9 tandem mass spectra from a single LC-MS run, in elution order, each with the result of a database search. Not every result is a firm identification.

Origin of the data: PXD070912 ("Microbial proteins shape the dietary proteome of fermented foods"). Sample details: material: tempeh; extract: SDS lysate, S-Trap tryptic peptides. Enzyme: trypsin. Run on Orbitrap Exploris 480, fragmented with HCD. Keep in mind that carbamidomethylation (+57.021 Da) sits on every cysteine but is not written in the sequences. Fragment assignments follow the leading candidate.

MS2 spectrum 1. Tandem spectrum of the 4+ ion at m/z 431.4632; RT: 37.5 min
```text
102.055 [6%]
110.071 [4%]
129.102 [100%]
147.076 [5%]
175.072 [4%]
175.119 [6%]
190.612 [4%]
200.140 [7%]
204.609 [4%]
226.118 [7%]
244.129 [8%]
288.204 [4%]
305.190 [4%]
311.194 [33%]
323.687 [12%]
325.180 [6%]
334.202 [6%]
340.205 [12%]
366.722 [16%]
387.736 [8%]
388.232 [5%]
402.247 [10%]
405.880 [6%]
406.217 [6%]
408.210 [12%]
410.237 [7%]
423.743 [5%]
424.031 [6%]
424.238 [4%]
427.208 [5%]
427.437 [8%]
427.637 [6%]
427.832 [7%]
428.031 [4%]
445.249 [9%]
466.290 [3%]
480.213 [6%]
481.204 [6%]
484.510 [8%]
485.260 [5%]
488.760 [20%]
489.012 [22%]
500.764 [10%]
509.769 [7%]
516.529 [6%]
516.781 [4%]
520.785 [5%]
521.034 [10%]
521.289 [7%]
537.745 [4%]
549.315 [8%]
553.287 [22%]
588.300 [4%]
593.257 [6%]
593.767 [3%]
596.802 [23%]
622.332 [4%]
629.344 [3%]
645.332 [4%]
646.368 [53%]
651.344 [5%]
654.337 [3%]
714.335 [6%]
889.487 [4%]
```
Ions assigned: 110.071 imm H | 175.119 y1 | 204.609 b4²⁺ | 325.180 b6²⁺ | 408.210 b4 | 427.208 prec-NH3⁴⁺ | 481.204 y8²⁺ | 537.745 y9²⁺ | 593.257 y10-NH3²⁺ | 714.335 y6
Sequence: GRGHLQISCPHMSSR
Est. probability: 0.85
Runners-up: another sequence or form 0.15
Formula: C69H115N27O21S2; Mass error: +2.0 ppm; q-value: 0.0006; Termini: one end was not made by the enzyme

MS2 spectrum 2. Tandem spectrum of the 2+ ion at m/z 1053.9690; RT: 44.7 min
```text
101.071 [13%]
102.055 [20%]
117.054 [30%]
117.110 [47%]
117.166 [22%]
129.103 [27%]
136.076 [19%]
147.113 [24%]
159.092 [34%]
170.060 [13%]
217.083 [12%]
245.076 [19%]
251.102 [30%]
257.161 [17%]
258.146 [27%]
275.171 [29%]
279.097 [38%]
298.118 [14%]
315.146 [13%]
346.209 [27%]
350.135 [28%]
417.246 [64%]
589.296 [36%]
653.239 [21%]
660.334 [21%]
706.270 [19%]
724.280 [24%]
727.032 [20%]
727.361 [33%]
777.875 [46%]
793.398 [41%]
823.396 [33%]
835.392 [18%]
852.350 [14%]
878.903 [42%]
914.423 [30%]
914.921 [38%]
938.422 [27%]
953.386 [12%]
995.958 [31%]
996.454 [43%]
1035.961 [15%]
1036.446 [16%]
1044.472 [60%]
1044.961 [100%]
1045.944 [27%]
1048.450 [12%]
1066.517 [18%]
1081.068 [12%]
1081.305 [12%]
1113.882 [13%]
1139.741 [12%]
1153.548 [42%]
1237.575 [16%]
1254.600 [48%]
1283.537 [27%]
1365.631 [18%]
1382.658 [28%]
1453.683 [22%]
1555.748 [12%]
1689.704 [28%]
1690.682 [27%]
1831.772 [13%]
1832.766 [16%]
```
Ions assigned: 101.071 imm Q | 129.103 y1-H2O | 136.076 imm Y | 147.113 y1 | 217.083 internal DT | 251.102 a2 | 257.161 y2-H2O | 258.146 y2-NH3 | 275.171 y2 | 279.097 b2 | 346.209 y3 | 350.135 b3 | 417.246 y4 | 589.296 y6 | 653.239 b6 | 660.334 y7 | 706.270 b7-H2O | 724.280 b7 | 777.875 y15²⁺ | 823.396 y8 | 835.392 y16²⁺ | 878.903 y17²⁺ | 914.423 y18²⁺ | 914.921 y18²⁺+i | 938.422 y9 | 953.386 b9 | 995.958 y19²⁺ | 996.454 y19²⁺+i | 1044.472 prec-H2O²⁺ | 1044.961 prec-NH3²⁺ | 1066.517 y10 | 1153.548 y11 | 1237.575 y12-NH3 | 1254.600 y12 | 1283.537 b12 | 1365.631 y13-NH3 | 1382.658 y13 | 1453.683 y14 | 1689.704 b16 | 1831.772 b18 | 1832.766 b18+i
Sequence: DYASDTAQTSKDYAGDAAQK at M+1
Est. probability: 0.99
Formula: C87H132N24O37; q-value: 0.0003

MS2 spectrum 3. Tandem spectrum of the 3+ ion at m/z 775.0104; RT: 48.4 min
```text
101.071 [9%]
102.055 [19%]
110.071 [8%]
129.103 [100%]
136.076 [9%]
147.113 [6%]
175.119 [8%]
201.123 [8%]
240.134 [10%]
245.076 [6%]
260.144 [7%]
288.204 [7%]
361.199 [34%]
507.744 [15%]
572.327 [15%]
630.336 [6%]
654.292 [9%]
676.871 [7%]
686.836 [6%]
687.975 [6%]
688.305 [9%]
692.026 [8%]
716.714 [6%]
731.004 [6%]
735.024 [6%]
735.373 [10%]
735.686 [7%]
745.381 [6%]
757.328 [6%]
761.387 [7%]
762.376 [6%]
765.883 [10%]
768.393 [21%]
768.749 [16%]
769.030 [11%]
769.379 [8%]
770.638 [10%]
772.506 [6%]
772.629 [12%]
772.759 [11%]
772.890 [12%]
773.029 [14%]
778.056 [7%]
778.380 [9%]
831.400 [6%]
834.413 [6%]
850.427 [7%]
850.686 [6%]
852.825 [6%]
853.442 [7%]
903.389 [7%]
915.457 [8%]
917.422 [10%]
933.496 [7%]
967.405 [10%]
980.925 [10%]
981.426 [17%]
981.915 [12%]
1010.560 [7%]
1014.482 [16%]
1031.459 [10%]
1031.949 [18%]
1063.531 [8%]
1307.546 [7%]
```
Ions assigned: 101.071 imm Q | 102.055 imm E | 110.071 imm H | 136.076 imm Y | 175.119 y1 | 260.144 b2 | 361.199 y2 | 507.744 y8²⁺ | 654.292 internal PPASWD | 757.328 y12²⁺ | 917.422 y7 | 967.405 y15²⁺ | 980.925 b16²⁺ | 981.426 b16²⁺+i | 1014.482 y8 | 1031.459 y16²⁺ | 1307.546 b10
Sequence: MKKEQYSCDHPPASWDWR at M+2
Est. probability: 0.80
Runners-up: another sequence or form 0.20

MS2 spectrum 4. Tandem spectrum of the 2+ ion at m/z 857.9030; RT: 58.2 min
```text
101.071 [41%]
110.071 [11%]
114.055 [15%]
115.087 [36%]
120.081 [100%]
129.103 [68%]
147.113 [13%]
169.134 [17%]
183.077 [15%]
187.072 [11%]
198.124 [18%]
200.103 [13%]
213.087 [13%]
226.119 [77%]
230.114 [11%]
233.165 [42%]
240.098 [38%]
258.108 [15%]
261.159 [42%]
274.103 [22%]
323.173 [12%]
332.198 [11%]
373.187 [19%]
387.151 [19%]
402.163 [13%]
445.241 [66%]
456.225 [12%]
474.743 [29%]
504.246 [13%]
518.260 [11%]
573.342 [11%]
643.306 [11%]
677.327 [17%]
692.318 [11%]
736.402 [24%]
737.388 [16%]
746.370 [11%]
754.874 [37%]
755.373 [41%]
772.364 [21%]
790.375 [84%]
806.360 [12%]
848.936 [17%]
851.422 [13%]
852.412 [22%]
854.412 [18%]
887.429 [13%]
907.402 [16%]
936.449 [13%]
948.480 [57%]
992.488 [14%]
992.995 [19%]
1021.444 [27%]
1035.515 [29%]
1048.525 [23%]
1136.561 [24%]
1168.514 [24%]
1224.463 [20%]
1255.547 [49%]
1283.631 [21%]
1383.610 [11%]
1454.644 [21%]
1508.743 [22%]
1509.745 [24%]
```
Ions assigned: 101.071 imm Q | 120.081 imm F | 129.103 y1-H2O | 147.113 y1 | 233.165 a2 | 261.159 b2 | 332.198 b3 | 677.327 b6-NH3 | 692.318 y6 | 806.360 y7 | 907.402 y8 | 1021.444 y9 | 1168.514 y10 | 1255.547 y11 | 1383.610 y12 | 1454.644 y13
Sequence: FLAQSFNTNEDTAEK
Est. probability: 0.99
Formula: C74H111N19O28; Mass error: +4.0 ppm; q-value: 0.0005; Termini: one end was not made by the enzyme

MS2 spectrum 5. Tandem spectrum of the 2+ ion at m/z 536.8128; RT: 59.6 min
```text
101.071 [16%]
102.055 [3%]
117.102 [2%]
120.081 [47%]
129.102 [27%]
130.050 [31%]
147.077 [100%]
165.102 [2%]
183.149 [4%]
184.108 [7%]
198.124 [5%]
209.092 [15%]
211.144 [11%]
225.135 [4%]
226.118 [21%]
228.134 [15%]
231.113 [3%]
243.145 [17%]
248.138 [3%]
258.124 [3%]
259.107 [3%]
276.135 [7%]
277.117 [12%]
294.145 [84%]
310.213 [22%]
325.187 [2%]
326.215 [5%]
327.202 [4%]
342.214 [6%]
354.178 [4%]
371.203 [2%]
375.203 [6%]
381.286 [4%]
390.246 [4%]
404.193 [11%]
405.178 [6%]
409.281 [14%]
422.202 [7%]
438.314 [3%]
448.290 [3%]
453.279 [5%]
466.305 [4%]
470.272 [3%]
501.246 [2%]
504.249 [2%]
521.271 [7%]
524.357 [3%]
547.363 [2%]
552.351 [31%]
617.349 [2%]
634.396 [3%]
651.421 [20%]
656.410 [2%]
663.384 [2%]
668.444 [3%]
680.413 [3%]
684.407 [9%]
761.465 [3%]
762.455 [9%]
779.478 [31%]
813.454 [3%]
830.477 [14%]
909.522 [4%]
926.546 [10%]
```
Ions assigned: 101.071 imm Q | 120.081 imm F | 130.050 y1-NH3 | 147.077 y1 | 183.149 internal PL-CO | 211.144 internal PL | 225.135 b2-H2O | 226.118 b2-NH3 | 228.134 internal VQ | 243.145 b2 | 276.135 y2-H2O | 277.117 y2-NH3 | 294.145 y2 | 310.213 internal PLV | 326.215 b6²⁺ | 327.202 internal VVQ | 375.203 internal VQF | 390.246 b7²⁺ | 404.193 y3-H2O | 405.178 y3-NH3 | 409.281 internal PLVV | 422.202 y3 | 453.279 b4 | 504.249 y4-NH3 | 521.271 y4 | 524.357 a5 | 552.351 b5 | 634.396 b6-NH3 | 651.421 b6 | 684.407 internal PLVVQF | 761.465 b7-H2O | 762.455 b7-NH3 | 779.478 b7 | 813.454 y7-NH3 | 830.477 y7 | 909.522 b8-NH3 | 926.546 b8
Sequence: NKPLVVQFQ
Est. probability: 0.99
Formula: C50H81N13O13; Mass error: +3.1 ppm; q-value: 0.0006; Termini: one end was not made by the enzyme

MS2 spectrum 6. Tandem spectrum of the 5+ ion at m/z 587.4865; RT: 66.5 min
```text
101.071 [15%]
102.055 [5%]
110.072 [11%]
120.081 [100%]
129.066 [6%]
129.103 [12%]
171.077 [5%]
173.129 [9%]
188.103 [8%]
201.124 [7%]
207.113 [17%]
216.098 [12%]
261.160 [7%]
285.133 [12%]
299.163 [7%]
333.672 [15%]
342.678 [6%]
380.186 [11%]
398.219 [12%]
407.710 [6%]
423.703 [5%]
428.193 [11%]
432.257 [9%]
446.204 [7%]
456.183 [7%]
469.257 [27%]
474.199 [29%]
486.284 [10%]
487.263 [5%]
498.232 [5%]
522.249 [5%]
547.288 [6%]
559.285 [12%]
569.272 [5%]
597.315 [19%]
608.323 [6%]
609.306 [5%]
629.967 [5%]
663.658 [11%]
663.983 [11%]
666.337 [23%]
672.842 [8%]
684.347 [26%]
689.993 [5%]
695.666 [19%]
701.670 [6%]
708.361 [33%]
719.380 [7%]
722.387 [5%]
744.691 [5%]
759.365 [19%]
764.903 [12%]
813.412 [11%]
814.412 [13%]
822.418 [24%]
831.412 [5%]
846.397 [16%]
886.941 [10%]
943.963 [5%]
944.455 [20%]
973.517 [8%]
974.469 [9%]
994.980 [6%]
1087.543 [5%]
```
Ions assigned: 101.071 imm Q | 102.055 imm E | 110.072 imm H | 120.081 imm F | 129.103 y1-H2O | 188.103 internal QS-CO | 216.098 internal QS | 261.160 internal FL | 285.133 b2 | 299.163 b5²⁺ | 333.672 b6-H2O²⁺ | 342.678 b6²⁺ | 380.186 y6²⁺ | 398.219 b3 | 423.703 y7²⁺ | 432.257 y3 | 469.257 b4 | 547.288 y4 | 597.315 b5 | 608.323 y10²⁺ | 629.967 y16³⁺ | 663.658 y17³⁺ | 666.337 b6-H2O | 672.842 y11²⁺ | 684.347 b6 | 701.670 y18³⁺ | 708.361 y12²⁺ | 759.365 y6 | 764.903 y13²⁺ | 813.412 b7-H2O | 822.418 y14²⁺ | 831.412 b7 | 846.397 y7 | 886.941 y15²⁺ | 944.455 y16²⁺ | 994.980 y17²⁺ | 1087.543 y9
Sequence: HFLAQSFNTN(+0.98)EDIAEKLQSPDDERK
Est. probability: 0.85
Runners-up: HFLAQSFNTNEDIAEKLQSPDDERK at M+1 0.05
The 1 Da shift has two readings: isotope or deamidation.
Formula: C126H193N35O46; Mass error: +4.2 ppm; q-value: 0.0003

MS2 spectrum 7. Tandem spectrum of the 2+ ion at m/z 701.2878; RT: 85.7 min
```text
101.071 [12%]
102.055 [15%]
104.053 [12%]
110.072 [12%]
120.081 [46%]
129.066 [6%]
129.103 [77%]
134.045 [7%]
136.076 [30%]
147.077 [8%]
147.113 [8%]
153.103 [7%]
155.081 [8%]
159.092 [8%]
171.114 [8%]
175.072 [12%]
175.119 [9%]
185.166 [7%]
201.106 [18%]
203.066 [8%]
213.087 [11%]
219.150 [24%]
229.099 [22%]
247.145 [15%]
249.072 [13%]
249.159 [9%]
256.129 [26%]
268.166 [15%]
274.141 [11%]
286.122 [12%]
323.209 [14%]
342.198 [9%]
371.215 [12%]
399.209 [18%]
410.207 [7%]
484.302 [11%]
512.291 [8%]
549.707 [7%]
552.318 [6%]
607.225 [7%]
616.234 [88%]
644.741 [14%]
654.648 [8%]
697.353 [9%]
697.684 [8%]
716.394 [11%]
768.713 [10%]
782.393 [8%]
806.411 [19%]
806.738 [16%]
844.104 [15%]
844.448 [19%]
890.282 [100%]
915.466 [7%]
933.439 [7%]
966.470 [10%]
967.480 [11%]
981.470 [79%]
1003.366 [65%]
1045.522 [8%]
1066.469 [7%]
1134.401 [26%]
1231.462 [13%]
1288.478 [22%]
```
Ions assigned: 104.053 imm M | 134.045 y1 | 153.103 b2-H2O | 171.114 b2 | 249.072 y2 | 268.166 b3 | 286.122 internal GPM | 399.209 b4 | 512.291 b5 | 890.282 y8 | 1003.366 y9 | 1066.469 b10 | 1134.401 y10 | 1231.462 y11 | 1288.478 y12
Sequence: LGPMIGCDLSSDD and a sodium ion in place of a proton (+21.982 Da), position not fixed by the fragments
Est. probability: 0.90

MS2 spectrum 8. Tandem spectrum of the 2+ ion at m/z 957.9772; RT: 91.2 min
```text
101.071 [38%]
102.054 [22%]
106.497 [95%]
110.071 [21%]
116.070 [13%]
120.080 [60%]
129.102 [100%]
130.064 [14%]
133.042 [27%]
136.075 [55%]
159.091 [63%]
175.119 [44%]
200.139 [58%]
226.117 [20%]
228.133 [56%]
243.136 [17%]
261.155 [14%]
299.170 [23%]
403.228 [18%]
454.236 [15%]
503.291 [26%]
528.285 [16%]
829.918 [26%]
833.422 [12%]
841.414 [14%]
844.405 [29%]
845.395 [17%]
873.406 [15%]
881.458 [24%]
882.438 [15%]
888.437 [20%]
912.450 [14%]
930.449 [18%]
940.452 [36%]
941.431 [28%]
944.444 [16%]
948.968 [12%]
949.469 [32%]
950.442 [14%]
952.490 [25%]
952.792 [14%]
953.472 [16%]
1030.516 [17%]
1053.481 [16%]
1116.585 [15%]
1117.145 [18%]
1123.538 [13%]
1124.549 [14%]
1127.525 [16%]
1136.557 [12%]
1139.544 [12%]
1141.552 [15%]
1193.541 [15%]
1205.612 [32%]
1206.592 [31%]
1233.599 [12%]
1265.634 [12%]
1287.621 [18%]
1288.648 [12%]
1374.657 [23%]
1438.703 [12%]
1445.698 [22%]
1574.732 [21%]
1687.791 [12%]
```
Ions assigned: no assignments
Sequence: unassigned

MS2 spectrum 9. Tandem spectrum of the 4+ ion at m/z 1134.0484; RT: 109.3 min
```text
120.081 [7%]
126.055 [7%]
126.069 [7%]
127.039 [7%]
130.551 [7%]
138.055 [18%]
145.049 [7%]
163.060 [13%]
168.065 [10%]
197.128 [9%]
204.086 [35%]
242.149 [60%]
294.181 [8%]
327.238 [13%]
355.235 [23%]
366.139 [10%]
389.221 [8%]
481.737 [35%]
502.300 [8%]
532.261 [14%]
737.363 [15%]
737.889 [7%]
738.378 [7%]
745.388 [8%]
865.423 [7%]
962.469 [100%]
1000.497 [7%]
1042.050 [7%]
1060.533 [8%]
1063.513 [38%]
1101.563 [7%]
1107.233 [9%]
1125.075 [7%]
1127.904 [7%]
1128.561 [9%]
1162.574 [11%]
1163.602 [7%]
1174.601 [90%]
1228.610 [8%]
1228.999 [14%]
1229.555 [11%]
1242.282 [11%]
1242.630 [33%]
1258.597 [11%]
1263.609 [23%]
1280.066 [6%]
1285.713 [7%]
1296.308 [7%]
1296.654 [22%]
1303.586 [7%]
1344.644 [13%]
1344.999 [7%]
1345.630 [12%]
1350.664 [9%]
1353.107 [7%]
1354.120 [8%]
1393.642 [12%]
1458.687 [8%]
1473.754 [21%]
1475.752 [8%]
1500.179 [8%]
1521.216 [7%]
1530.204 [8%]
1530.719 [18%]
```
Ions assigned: 120.081 imm F | 242.149 b3 | 327.238 a4 | 355.235 b4 | 481.737 y8²⁺ | 502.300 b5 | 532.261 y9²⁺ | 737.363 y6 | 745.388 b8 | 865.423 y7 | 962.469 y8 | 1063.513 y9 | 1162.574 y10 | 1263.609 y11 | 1345.630 b13 | 1473.754 y13 | 1521.216 b27-H2O²⁺ | 1530.204 b27²⁺
Sequence: GALIFGDAPNNM(+15.99)QQFHNQDIFHDLAFTPLTVTPQGEYNVR at M+1
Est. probability: 0.50
Runners-up: GALIFGDAPNNM(+15.99)QQFHN(+0.98)QDIFHDLAFTPLTVTPQGEYNVR 0.10; GALIFGDAPN(+0.98)NM(+15.99)QQFHNQDIFHDLAFTPLTVTPQGEYNVR 0.10; GALIFGDAPNN(+0.98)M(+15.99)QQFHNQDIFHDLAFTPLTVTPQGEYNVR 0.10; another sequence or form 0.20